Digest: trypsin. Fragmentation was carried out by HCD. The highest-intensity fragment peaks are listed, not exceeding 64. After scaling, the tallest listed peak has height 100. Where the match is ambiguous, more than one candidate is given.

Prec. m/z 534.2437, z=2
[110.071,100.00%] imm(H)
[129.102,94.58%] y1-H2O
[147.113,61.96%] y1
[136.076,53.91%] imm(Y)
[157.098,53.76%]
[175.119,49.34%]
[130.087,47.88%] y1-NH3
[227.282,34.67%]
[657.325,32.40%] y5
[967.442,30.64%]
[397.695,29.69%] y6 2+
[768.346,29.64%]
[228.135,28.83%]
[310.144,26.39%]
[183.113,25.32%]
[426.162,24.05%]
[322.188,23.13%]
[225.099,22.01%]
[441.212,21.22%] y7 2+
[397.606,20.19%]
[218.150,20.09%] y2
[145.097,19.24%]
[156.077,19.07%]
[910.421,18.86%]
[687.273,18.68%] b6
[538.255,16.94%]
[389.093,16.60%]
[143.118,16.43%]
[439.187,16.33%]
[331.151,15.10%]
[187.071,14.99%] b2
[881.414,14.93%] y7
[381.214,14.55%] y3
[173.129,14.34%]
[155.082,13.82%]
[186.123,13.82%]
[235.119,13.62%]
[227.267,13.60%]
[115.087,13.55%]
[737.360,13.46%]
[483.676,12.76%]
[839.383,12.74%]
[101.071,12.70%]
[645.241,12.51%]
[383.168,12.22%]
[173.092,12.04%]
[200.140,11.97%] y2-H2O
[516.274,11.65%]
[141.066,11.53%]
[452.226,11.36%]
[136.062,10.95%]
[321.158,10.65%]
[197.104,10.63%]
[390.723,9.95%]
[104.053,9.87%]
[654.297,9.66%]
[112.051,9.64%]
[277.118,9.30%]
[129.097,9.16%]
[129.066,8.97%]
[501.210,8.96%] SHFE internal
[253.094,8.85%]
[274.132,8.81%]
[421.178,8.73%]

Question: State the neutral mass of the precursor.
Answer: 1066.473 Da, from (m/z − 1.00728) × 2.

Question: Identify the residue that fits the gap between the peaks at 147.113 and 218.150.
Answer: The observed gap, 71.037, agrees with the residue mass of alanine (A), 71.037.

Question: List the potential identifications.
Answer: ADSHFEYAK - confident, 99%

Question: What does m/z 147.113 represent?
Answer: The annotation at m/z 147.113 is y1, which stands for the last residue (K), charge 1+.

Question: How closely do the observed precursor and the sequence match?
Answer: The m/z should be 534.2433 in theory, so the error is +0.8 ppm.

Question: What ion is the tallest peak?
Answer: Identity of m/z 110.071: imm(H) - the immonium ion of histidine.